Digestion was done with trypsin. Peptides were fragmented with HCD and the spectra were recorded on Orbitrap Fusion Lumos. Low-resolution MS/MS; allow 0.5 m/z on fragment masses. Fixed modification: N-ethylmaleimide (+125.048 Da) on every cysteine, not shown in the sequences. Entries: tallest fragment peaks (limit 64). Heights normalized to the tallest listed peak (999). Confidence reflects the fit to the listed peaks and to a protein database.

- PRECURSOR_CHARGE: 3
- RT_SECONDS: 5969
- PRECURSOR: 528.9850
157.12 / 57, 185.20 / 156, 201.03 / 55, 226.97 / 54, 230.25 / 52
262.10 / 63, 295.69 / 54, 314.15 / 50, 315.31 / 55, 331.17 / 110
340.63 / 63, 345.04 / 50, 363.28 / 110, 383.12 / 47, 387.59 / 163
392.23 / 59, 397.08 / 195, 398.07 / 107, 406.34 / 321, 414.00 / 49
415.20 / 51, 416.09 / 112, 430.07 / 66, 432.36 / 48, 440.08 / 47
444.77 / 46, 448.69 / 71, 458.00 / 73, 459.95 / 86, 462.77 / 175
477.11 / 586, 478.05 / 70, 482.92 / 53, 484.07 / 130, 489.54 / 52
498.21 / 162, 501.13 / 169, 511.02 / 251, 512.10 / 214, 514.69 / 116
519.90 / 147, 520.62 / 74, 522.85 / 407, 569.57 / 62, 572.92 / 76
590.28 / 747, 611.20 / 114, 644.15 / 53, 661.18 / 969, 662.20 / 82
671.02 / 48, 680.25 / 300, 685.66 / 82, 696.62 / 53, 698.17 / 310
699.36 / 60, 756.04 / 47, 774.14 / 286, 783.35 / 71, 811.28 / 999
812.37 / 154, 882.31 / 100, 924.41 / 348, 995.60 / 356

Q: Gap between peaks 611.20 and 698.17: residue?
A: The distance between the peaks is 86.97, which fits the residue mass of serine (S), 87.03.

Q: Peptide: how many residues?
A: 14 residues.

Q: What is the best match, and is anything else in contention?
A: IRDLISLLALNTSR
Estimated probability: 99%
Lower-ranked matches: n/a

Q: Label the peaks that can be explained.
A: 262.10 -> y2 | 295.69 -> y5++ | 331.17 -> y6++ | 345.04 -> y3-H2O | 363.28 -> y3 | 387.59 -> y7++ | 397.08 -> b7-H2O++ | 406.34 -> b7++ | 459.95 -> y4-NH3 | 462.77 -> b8++ | 477.11 -> y4 | 478.05 -> y4 iso1 | 498.21 -> b4 or b9++ | 522.85 -> prec-H2O+++ | 590.28 -> y5 | 611.20 -> b5 | 644.15 -> y6-NH3 | 661.18 -> y6 | 680.25 -> b6-H2O | 698.17 -> b6 | 699.36 -> b6 iso1 | 774.14 -> y7 | 811.28 -> b7 | 812.37 -> b7 iso1 | 924.41 -> b8 | 995.60 -> b9

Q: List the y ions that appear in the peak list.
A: y2, y3, y4, y5, y6 and y7.

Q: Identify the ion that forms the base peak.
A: At m/z 811.28 the ion is b7, which denotes the first 7 residues (IRDLISL), charge 1+.

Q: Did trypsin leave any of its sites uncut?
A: 1; cleavage was missed after R2.

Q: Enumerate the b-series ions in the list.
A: b5, b6, b7, b8 and b9.